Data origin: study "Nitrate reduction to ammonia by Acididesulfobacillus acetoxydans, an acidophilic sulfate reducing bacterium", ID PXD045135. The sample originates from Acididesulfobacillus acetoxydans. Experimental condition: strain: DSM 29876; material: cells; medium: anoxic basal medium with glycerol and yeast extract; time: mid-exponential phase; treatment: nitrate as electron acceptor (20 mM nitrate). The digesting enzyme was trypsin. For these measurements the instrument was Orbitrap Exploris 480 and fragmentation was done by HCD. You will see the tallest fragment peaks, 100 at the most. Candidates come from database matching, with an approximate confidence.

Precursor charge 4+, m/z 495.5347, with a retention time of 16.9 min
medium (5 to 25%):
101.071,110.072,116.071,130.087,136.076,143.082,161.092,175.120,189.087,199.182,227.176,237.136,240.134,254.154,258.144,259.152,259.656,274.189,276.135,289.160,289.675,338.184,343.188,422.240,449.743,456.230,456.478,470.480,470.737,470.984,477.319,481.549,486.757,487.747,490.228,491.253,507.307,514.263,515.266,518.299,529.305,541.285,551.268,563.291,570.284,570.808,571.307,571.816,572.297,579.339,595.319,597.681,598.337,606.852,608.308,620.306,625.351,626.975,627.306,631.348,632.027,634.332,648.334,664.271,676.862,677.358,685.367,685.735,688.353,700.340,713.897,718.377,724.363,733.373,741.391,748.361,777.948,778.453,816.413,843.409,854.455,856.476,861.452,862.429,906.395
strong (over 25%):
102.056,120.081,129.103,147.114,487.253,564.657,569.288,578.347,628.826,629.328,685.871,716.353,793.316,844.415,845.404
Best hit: STVHKDVTERLPLINEK, 90%
Molecular formula: C86H147N25O28
Monoisotopic mass: 1978.0847 Da
Precursor mass error: +12.6 ppm
Explained intensity: 18%
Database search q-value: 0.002
Species: Acididesulfobacillus acetoxydans
Measured neutral mass: 1978.110 Da
Residues the ladder does not order: D6-V7, T8-E16
Peak identities: 147.114 = y1+ | 606.852 = y10++ | 713.897 = y12++ | 777.948 = y13++ | 564.657 = y14+++ | 597.681 = y15+++ | 631.348 = y16+++ | 189.087 = b2+ | 129.103 = y1-H2O+ | 130.087 = y1-NH3+ | 258.144 = y2-H2O+ | 598.337 = y10-NH3++ | 161.092 = a2+ | 102.056 = immonium E | 110.072 = immonium H
Probable second peptide in the scan: RWPEFQK, 2+, precursor 495.76. Ions: 343.188 = b2+ | 422.240 = y3+ | 569.288 = b4+ | 648.334 = y5+ | 716.353 = b5+ | 844.415 = b6+